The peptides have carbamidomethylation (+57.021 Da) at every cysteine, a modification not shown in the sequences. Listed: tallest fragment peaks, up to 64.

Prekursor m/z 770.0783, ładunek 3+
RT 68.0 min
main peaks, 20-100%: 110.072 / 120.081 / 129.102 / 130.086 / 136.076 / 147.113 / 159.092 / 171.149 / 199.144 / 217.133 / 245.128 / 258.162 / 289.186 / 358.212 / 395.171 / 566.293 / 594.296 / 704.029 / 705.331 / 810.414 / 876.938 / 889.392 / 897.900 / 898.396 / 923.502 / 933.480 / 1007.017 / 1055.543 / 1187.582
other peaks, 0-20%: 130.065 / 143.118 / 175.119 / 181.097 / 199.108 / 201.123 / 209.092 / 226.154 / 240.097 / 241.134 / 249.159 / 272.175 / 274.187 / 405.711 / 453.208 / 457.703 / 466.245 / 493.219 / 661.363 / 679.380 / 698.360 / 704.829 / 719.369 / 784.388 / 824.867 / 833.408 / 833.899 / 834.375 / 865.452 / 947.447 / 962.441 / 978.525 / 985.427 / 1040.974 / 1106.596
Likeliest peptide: VVPFISVEHIPKGNNCLDAAK [99%]
Mods: only the fixed ones; Molecular formula: C103H166N28O30S; Calculated monoisotopic mass: 2307.2045 Da; Explained intensity: 45%; Cleavages seen: 10 of 20; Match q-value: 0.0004; Order not shown by the fragments: S6-E8, H9-I10, P11-K12, N14-D18
Ion assignments: 110.072 [immonium H], 120.081 [immonium F], 129.102 [y1-H2O], 130.086 [y1-NH3], 147.113 [y1], 171.149 [a2], 199.144 [b2], 201.123 [y2-NH3], 289.186 [y3], 358.212 [PFI internal], 453.208 [y8++], 594.296 [y11++], 704.029 [y19+++], 719.369 [y13++], 876.938 [y16++], 933.480 [y17++], 962.441 [y9], 1007.017 [y18++], 1055.543 [y19++], 1187.582 [y11]

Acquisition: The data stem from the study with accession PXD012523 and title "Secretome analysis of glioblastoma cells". Source species: Homo sapiens. Sample details: strain: LN308 glioblastoma cell line; material: conditioned medium (secretome); medium: serum-free DMEM; extract: ethanol-precipitated proteins, tryptic digest. The proteins were cleaved with trypsin. The fragmentation method was HCD, and the measurements were made on Q Exactive.